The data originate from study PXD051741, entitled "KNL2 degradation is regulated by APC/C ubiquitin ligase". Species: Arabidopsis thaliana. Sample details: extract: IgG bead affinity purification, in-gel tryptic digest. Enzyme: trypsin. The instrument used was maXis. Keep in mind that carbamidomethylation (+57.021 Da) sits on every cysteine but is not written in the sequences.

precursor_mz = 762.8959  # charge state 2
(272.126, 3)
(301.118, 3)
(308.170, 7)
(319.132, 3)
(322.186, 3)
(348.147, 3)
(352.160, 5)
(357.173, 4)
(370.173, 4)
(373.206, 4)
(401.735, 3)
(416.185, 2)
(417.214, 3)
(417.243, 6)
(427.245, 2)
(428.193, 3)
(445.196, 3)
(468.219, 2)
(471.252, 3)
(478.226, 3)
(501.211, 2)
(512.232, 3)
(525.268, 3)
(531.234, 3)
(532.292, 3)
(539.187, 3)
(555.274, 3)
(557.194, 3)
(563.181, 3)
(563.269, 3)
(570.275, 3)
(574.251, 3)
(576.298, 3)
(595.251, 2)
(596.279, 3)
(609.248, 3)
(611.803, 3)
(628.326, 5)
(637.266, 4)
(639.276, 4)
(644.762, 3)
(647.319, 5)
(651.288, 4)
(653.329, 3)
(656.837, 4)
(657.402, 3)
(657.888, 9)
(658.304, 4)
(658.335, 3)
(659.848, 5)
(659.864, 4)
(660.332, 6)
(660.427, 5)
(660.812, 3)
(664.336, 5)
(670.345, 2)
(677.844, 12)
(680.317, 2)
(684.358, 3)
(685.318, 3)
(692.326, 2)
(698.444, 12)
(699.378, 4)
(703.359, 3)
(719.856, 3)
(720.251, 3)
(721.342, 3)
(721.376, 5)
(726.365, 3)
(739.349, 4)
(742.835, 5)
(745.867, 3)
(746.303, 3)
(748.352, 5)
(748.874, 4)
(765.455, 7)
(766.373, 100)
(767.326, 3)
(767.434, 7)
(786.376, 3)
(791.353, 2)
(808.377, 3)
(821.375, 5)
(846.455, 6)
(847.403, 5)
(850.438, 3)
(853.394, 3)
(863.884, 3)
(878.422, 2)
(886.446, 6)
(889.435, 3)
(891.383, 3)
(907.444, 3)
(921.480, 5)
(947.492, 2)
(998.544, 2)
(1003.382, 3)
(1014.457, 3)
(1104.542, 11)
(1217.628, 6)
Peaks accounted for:
846.46	y7
1104.54	y9 +EE
1217.63	y10 +I
677.84	y11 2+ +H
308.17	b3 +GIH
808.38	b7
921.48	b8 +I
532.29	b5-H2O
Likeliest peptide: GIHIEEEITQVEK
Reliability: 90%
Mods: none
Chemical formula: C66H109N17O24
Precursor neutral mass: 1523.777 Da